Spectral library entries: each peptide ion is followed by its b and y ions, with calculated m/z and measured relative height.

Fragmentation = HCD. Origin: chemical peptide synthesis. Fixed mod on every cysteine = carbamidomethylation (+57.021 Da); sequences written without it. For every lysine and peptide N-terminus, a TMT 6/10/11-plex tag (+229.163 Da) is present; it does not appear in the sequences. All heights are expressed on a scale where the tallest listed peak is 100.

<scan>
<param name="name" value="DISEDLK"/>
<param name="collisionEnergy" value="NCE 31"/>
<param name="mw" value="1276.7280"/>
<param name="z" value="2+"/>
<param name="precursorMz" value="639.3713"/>
<m_z>345.197 376.276 458.281 489.360 545.313 604.387 674.356 733.429 789.383 820.461 902.467 933.545</m_z>
<height>44 22 24 100 10 15 16 7 89 30 11 22</height>
<label>"b1" "y1" "b2" "y2" "b3" "y3" "b4" "y4" "b5" "y5" "b6" "y6"</label>
</scan>

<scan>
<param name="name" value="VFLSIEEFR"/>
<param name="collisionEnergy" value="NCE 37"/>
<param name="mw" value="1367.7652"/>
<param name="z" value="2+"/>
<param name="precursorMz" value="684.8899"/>
<m_z>175.119 322.187 329.239 451.230 476.307 580.273 589.391 676.423 693.357 780.389 789.507 893.473 918.550 1040.541 1047.592</m_z>
<height>49 100 59 24 36 5 29 53 6 24 27 22 51 72 49</height>
<label>"y1" "y2" "b1" "y3" "b2" "y4" "b3" "b4" "y5" "y6" "b5" "y7" "b6" "y8" "b7"</label>
</scan>

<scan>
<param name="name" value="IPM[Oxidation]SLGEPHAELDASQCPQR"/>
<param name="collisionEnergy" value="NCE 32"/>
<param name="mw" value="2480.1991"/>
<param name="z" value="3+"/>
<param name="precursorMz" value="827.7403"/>
<m_z>175.119 343.254 400.230 560.261 587.342 604.321 639.839 674.374 688.320 704.361 706.323 754.849 760.903 775.352 844.480 846.389 853.935 947.939 961.416 973.523 1069.983 1074.500 1203.542 1274.579 1411.638 1508.691</m_z>
<height>10 84 24 16 6 59 24 8 10 55 24 100 14 20 10 49 8 6 47 73 16 37 39 45 6 6</height>
<label>"y1" "b1" "y3" "y4" "b3" "b9^2" "b10^2" "b4" "y5" "b11^2" "y12^2" "y13^2" "b12^2" "y6" "b6" "y7" "b14^2" "y17^2" "y8" "b7" "y19^2" "y9" "y10" "y11" "y12" "y13"</label>
</scan>

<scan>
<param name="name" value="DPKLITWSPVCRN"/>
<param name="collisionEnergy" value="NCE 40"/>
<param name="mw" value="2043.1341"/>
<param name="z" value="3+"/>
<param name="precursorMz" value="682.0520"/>
<m_z>133.061 289.162 345.197 400.258 449.193 456.800 513.342 563.865 645.314 656.905 700.421 732.346 850.479 1019.473 1132.557 1245.641</m_z>
<height>4 3 100 12 4 28 18 19 14 7 15 11 34 14 6 4</height>
<label>"y1" "y2" "b1" "b3^2" "y3" "b4^2" "b5^2" "b6^2" "y5" "b7^2" "b8^2" "y6" "y12^2" "y8" "y9" "y10"</label>
</scan>

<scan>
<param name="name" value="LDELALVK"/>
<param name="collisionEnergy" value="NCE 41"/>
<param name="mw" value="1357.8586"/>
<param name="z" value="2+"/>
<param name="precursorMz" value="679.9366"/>
<m_z>343.254 376.276 458.281 475.344 587.324 588.428 659.465 700.408 771.445 884.529 901.592 983.597 1016.619</m_z>
<height>64 100 49 23 44 14 18 37 59 34 7 13 21</height>
<label>"b1" "y1" "b2" "y2" "b3" "y3" "y4" "b4" "b5" "b6" "y6" "b7" "y7"</label>
</scan>

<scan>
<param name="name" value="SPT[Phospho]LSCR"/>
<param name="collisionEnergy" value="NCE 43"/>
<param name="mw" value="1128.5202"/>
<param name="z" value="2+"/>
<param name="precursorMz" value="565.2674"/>
<m_z>175.119 268.136 317.202 335.150 414.255 422.182 535.266</m_z>
<height>100 3 76 14 5 17 18</height>
<label>"y1" "y4^2" "b1" "y2" "b2" "y3" "y4"</label>
</scan>

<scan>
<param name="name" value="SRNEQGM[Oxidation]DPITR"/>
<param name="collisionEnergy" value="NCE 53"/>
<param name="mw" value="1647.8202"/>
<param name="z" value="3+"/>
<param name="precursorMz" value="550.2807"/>
<m_z>175.119 237.155 243.655 276.167 294.177 317.202 358.698 389.251 422.727 451.238 473.303 486.303 601.330 716.389 901.469</m_z>
<height>60 14 3 16 12 9 22 7 9 16 4 100 2 4 2</height>
<label>"y1" "b2^2" "y4^2" "y2" "b3^2" "b1" "b4^2" "y3" "b5^2" "b6^2" "b2" "y4" "y5" "b4" "b6"</label>
</scan>

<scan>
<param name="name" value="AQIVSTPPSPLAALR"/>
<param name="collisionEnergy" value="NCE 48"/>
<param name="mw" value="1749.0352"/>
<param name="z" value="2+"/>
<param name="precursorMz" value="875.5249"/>
<m_z>175.119 288.203 301.207 359.240 429.266 542.350 640.414 641.418 727.446 728.450 824.499 829.498 921.552 1022.599 1109.631 1110.636 1208.700 1321.784</m_z>
<height>38 5 78 5 100 37 12 24 4 14 6 7 22 2 6 3 3 2</height>
<label>"y1" "y2" "b1" "y3" "b2" "b3" "y6" "b4" "y7" "b5" "y8" "b6" "y9" "y10" "y11" "b9" "y12" "y13"</label>
</scan>

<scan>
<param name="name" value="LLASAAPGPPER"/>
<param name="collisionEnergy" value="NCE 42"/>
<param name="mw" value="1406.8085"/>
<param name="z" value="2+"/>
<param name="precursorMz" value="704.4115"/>
<m_z>175.119 304.162 343.254 401.214 456.338 498.267 527.375 555.289 614.407 652.341 685.445 723.378 756.482 794.416 853.534 881.448 910.556 952.485 1065.569</m_z>
<height>58 2 100 5 46 21 32 5 41 37 44 11 40 9 1 15 13 23 28</height>
<label>"y1" "y2" "b1" "y3" "b2" "y4" "b3" "y5" "b4" "y6" "b5" "y7" "b6" "y8" "b7" "y9" "b8" "y10" "y11"</label>
</scan>

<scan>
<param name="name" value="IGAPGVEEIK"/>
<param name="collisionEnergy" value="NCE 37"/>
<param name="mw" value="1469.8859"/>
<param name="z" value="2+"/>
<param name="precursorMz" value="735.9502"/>
<m_z>343.254 376.276 400.276 471.313 489.360 500.797 568.366 618.402 724.456 747.445 846.513 853.498 903.535 982.541 1000.588 1071.625 1095.625 1128.646</m_z>
<height>41 57 66 89 36 6 2 24 13 26 10 16 11 33 100 8 11 40</height>
<label>"b1" "y1" "b2" "b3" "y2" "y7^2" "b4" "y3" "b6" "y4" "y5" "b7" "y6" "b8" "y7" "y8" "b9" "y9"</label>
</scan>